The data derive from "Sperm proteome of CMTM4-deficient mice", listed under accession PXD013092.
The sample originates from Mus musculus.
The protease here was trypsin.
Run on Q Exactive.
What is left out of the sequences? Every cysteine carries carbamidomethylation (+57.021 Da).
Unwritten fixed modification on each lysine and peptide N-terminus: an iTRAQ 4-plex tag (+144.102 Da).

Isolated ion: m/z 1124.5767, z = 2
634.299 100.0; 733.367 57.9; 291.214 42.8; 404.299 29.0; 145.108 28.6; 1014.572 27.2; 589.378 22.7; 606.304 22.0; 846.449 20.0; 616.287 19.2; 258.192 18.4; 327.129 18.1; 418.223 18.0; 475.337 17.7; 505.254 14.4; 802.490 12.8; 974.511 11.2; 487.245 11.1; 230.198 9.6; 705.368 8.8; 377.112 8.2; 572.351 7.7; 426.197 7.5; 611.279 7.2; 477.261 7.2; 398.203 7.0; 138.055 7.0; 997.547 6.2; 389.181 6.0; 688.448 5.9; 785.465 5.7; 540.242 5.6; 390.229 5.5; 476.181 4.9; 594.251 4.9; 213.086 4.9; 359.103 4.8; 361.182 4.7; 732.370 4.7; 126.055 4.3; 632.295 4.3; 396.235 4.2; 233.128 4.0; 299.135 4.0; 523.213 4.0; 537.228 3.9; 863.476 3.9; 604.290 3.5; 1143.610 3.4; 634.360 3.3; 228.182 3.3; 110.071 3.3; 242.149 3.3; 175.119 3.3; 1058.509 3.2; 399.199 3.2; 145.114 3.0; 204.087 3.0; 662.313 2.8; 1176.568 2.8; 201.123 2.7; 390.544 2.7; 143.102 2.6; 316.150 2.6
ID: ICSEVLQMEPDNVNALK [high]
Mods: only the fixed ones
Molecular formula: C90[13C]6H162N24[15N]2O31S2
Calculated monoisotopic mass: 2247.1483 Da
Precursor error: -4.2 ppm
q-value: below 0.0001
Organism: Mus musculus
Neutral mass: 2247.139 Da
Order not fixed by the main ion series: P10-D11
Fragment assignments: b4+ (634.299), b5+ (733.367), y1+ (291.214), y2+ (404.299), tag ion (145.108), y8+ (1014.572), y4+ (589.378), a4+ (606.304), b6+ (846.449), b4-H2O+ (616.287), b1+ (258.192), int. PDN (327.129), b2+ (418.223), y3+ (475.337), b3+ (505.254), y6+ (802.490), b7+ (974.511), b3-H2O+ (487.245), a1+ (230.198), a5+ (705.368), int. CSE (377.112), y4-NH3+ (572.351), int. PDNV (426.197), int. PDNVNA (611.279), a3+ (477.261), y8-NH3+ (997.547), y5+ (688.448), y6-NH3+ (785.465), int. PDNVN (540.242), a2+ (390.229), int. CSEV (476.181), int. PD (213.086), int. CSE-H2O (359.103), y9+ (1143.610), int. LQ (242.149), int. NVNA (399.199), int. SEV (316.150)